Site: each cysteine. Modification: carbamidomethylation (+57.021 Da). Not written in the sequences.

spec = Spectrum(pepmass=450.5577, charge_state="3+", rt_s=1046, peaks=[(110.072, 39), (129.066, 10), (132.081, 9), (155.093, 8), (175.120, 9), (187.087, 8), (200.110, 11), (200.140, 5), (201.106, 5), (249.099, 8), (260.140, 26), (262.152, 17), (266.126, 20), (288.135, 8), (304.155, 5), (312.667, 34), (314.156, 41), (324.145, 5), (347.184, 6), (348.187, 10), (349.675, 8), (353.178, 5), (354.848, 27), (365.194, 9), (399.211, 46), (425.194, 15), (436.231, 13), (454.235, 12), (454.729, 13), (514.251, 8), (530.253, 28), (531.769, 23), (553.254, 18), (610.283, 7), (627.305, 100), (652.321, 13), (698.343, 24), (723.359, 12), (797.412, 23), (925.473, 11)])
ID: TWHQVAPMHSR, almost certain, 99%
Mass error: +4.0 ppm
Backbone bonds with an ion: 9 of 10
Protein: Kelch-like protein 10 (KLHL10, Q6JEL2)
Observed mass: 1348.651 Da
Residues the ladder does not order: T1-W2
Peak assignments: y1+ +R 175.120, y2+ +S 262.152, y3+ +H 399.211, y3++ 200.110, y4+ +M 530.253, y5+ +P 627.305, y5++ 314.156, y6+ +A 698.343, y6++ 349.675, y7+ +V 797.412, y8+ +Q 925.473, y9++ +H 531.769, y9+++ 354.848, b2+ +TW 288.135, b3+ +H 425.194, b4+ +Q 553.254, b5+ +V 652.321, b6+ +A 723.359, y5-NH3+ 610.283, y8-H2O++ 454.235, y8-NH3++ 454.729, b6-H2O++ 353.178, a2+ 260.140, HQ internal 266.126, WH internal 324.145, HQV internal 365.194, HQVA internal 436.231, imm. H 110.072

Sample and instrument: Taxon: Homo sapiens. Proteins were subjected to digestion with trypsin. Fragmentation used: HCD.